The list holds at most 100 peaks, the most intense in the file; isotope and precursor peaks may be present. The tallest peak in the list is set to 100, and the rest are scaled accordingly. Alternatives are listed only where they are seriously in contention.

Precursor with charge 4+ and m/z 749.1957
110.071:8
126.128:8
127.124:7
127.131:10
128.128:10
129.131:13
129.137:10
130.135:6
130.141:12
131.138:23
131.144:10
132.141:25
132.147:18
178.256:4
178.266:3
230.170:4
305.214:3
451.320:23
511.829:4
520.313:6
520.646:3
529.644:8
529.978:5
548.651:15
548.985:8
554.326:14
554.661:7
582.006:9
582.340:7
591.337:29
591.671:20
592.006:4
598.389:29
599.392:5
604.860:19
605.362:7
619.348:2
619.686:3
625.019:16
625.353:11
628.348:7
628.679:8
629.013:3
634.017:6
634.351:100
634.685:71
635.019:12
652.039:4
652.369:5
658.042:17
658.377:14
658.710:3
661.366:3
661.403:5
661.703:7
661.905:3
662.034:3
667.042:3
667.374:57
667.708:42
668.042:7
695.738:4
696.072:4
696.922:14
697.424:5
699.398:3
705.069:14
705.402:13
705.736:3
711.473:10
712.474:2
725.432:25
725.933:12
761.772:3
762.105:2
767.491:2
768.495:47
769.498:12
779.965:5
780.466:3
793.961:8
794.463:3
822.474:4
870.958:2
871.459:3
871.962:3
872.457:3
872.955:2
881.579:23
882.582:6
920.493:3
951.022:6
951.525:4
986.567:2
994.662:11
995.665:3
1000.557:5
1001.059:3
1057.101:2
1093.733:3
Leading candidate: (tmtpro)-GK(tmtpro)VEADLAGHGQEVLIGLFK(tmtpro)
How sure: near certain, 99%
PTMs: a TMTpro tag on the N-terminus, a TMTpro tag on K2 and a TMTpro tag on K20
Molecular formula: C118[13C]21H228N28[15N]6O37
Precursor error: +0.2 ppm
Share of listed intensity explained: 84%
Taxon: Mus musculus
Observed mass: 2992.754 Da
Peptide ends: one end was not made by the enzyme
What each peak is: 110.071 (imm(H)), 126.128 (reporter ion), 127.124 (reporter ion), 127.131 (reporter ion), 128.128 (reporter ion), 129.131 (reporter ion), 129.137 (reporter ion), 130.135 (reporter ion), 130.141 (reporter ion), 131.138 (reporter ion), 131.144 (reporter ion), 132.141 (reporter ion), 132.147 (reporter ion), 305.214 (intact tag), 451.320 (y1), 511.829 (b4²⁺), 529.644 (b10³⁺), 529.978 (b10³⁺ isotope), 548.651 (b11³⁺), 548.985 (b11³⁺ isotope), 591.337 (b12³⁺), 591.671 (b12³⁺ isotope), 592.006 (b12³⁺ 2nd isotope), 598.389 (y2), 599.392 (y2 isotope), 604.860 (b6²⁺), 605.362 (b6²⁺ isotope), 634.351 (b13³⁺), 634.685 (b13³⁺ isotope), 635.019 (b13³⁺ 2nd isotope), 658.042 (y16³⁺), 658.377 (y16³⁺ isotope), 658.710 (y16³⁺ 2nd isotope), 661.403 (b7²⁺), 661.905 (b7²⁺ isotope), 667.374 (b14³⁺), 667.708 (b14³⁺ isotope), 668.042 (b14³⁺ 2nd isotope), 696.922 (b8²⁺), 697.424 (b8²⁺ isotope), 705.069 (b15³⁺), 705.402 (b15³⁺ isotope), 705.736 (b15³⁺ 2nd isotope), 711.473 (y3), 712.474 (y3 isotope), 725.432 (b9²⁺), 725.933 (b9²⁺ isotope), 761.772 (b17³⁺), 762.105 (b17³⁺ isotope), 768.495 (y4), 769.498 (y4 isotope), 793.961 (b10²⁺), 794.463 (b10²⁺ isotope), 822.474 (b11²⁺), 881.579 (y5), 882.582 (y5 isotope), 951.022 (b13²⁺), 951.525 (b13²⁺ isotope), 986.567 (y16²⁺), 994.662 (y6), 995.665 (y6 isotope), 1000.557 (b14²⁺), 1001.059 (b14²⁺ isotope), 1057.101 (b15²⁺), 1093.733 (y7)

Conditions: Species of origin: Mus musculus. The study asks how mutant CHCHD10 drives metabolic rewiring and the mitochondrial integrated stress response in the heart before bioenergetic failure. Heart tissue from CHCHD10 knock-in mutant mice and wild-type controls was profiled by proteomics. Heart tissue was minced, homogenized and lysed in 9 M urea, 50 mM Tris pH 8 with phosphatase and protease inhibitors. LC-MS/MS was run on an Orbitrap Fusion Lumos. Sample details: material: heart. For digestion, trypsin was used. Data were collected with HCD fragmentation on Orbitrap Fusion Lumos.